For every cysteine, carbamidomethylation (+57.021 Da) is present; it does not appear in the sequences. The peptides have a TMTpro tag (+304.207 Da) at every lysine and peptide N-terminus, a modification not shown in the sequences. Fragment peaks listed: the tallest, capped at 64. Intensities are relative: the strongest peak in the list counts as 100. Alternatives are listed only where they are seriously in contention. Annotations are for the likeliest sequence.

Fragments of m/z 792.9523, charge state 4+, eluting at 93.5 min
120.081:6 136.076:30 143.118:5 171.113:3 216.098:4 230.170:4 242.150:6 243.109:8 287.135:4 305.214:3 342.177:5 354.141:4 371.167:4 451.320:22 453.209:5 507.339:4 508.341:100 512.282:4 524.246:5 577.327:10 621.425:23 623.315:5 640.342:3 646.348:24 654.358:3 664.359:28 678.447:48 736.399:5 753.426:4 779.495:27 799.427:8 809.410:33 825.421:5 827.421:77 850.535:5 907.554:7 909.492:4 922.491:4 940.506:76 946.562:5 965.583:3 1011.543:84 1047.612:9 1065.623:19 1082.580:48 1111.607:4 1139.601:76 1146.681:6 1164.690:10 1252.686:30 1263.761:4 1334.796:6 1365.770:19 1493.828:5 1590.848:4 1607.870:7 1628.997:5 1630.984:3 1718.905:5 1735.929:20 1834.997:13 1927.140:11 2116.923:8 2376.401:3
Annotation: 451.320 is y1 +K, 508.341 is y2 +G, 621.425 is y3 +I, 678.447 is y4 +G, 779.495 is y5 +T, 850.535 is y6 +A, 907.554 is y7 +G, 1065.623 is y9 +TG, 1164.690 is y10 +V, 1263.761 is y11 +V, 1334.796 is y12 +A, 577.327 is b3 +SGQ, 664.359 is b4 +S, 827.421 is b5 +Y, 940.506 is b6 +L, 1011.543 is b7 +A, 1082.580 is b8 +A, 1139.601 is b9 +G, 1252.686 is b10 +L, 1365.770 is b11 +L, 1493.828 is b12 +Q, 1607.870 is b13 +N, 1735.929 is b14 +Q, 1834.997 is b15 +V, 946.562 is y8-H2O, 1047.612 is y9-H2O, 1146.681 is y10-H2O, 646.348 is b4-H2O, 809.410 is b5-H2O, 922.491 is b6-H2O, 1590.848 is b13-NH3, 1718.905 is b14-NH3, 799.427 is a5, 1111.607 is a9, 143.118 is internal GL-CO, 171.113 is internal GL, 216.098 is internal QS, 242.150 is internal LQ, 243.109 is internal QN, 287.135 is internal TGGA, 342.177 is internal NQV, 371.167 is internal QNQ, 136.076 is Y immonium, 305.214 is cleaved tag
Top hit: SGQSYLAAGLLQNQVAVVTGGATGIGK
Match confidence: confident
PTMs: only the fixed ones
Cleavages seen: 23 of 26
Neutral mass: 3167.780 Da
Order taken from the database: S1-Q3, T19-G20

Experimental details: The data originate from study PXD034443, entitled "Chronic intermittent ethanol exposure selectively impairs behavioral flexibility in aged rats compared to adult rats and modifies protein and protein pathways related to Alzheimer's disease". Species: Rattus norvegicus. Experimental condition: material: hippocampus; time: young adult (8 weeks old at start); tmt mix: ethanol gavage and water gavage rats; fraction: 17. The digestion used trypsin. The instrument used was Q Exactive HF.